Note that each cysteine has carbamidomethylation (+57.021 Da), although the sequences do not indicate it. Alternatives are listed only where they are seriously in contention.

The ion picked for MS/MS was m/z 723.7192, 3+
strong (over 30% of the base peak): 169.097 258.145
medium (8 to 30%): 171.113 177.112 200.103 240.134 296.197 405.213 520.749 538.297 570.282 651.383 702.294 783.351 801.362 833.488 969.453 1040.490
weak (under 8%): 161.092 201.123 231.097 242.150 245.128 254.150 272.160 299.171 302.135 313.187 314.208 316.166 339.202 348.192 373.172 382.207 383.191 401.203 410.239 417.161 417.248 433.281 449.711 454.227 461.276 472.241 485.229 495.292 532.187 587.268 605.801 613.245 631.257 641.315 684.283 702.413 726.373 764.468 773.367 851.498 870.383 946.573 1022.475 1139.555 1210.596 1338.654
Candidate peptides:
1. AVTEADDVPAAVAQLISLFPAA (confidence 99%)
Matched intensity: 77% | Backbone bonds with an ion: 15 of 21 | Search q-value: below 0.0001 | Protein match: Thiamine monophosphate synthase (thiE, Q0KF30) | Residues: 357-378 | Species: Cupriavidus necator
Fragment annotation:
| m/z | ion |
|---|---|
| 161.092 | y2 |
| 169.097 | int(PA) |
| 171.113 | b2 |
| 200.103 | int(AQ) |
| 201.123 | int(VT) |
| 231.097 | int(TE) |
| 240.134 | y3-H2O |
| 242.150 | int(QL) |
| 245.128 | int(FP) |
| 254.150 | b3-H2O |
| 258.145 | y3 |
| 272.160 | b3 |
| 296.197 | int(LIS-H2O) |
| 299.171 | int(VAQ) |
| 302.135 | int(TEA) |
| 313.187 | int(AQL) |
| 314.208 | int(LIS) |
| 316.166 | int(FPA) |
| 339.202 | int(VPAA) |
| 348.192 | int(SLF) |
| 383.191 | b4-H2O |
| 401.203 | b4 |
| 405.213 | y4 |
| 410.239 | int(PAAVA) |
| 417.161 | int(TEAD) |
| 454.227 | b5-H2O |
| 461.276 | int(ISLF) |
| 472.241 | b5 |
| 538.297 | int(PAAVAQ) |
| 587.268 | b6 |
| 684.283 | b7-H2O |
| 702.294 | b7 |
| 773.367 | a8 |
| 783.351 | b8-H2O |
| 801.362 | b8 |
| 969.453 | b10 |
| 1022.475 | b11-H2O |
| 1040.490 | b11 |
| 1139.555 | b12 |
| 1210.596 | b13 |
| 1338.654 | b14 |

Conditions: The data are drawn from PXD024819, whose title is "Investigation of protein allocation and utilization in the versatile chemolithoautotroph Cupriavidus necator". organism=Cupriavidus necator H16. Sample details: strain: H16 (DSM 428); genome: GCA_000009285.2; material: whole cells; setting: chemostat steady state; medium: minimal medium, ammonium limitation (fructose carbon source); dilution rate: 0.20 per hour. Protease: trypsin. Acquisition: HCD on Q Exactive HF.